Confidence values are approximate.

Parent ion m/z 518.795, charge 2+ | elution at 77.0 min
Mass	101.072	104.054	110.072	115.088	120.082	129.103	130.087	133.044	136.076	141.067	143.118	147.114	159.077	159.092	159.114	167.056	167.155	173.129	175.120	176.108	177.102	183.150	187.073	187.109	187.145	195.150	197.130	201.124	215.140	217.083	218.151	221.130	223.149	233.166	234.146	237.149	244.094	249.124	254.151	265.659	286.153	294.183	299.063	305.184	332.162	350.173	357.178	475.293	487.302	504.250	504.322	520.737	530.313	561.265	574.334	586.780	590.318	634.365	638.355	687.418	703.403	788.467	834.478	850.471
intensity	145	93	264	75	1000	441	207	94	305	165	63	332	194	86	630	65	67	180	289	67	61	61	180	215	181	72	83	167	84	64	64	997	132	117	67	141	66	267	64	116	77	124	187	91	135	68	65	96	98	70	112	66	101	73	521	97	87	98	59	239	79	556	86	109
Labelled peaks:
175.120  y1 +R
487.302  y4 +ALQ
574.334  y5 +S
687.418  y6 +I
788.467  y7 +T
249.124  b2 +TF
350.173  b3 +T
286.153  y2-17
332.162  b3-18
221.130  a2
101.072  immonium Q
120.082  immonium F
First choice: TFTISALQR (prob. 99%)
PTMs: none
Molecular formula: C46H77N13O14
Intensity explained: 39%
From protein: ATP-dependent RNA helicase eIF4A (TIF1, P87206)
Residues whose order the peaks leave open: T1-F2, A6-Q8

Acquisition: Source organism: Candida albicans. The study examines how loss of the main mitochondrial RNA-degrading complex (mtEXO) changes the mitochondrial proteome of Candida albicans. Proteins from mitochondria isolated from mutant and control strains were compared by LC-MS/MS. Conditions of this sample: material: isolated mitochondria; extract: FASP trypsin digest. enzyme=trypsin. How were the spectra acquired? On LTQ Orbitrap Elite, using HCD.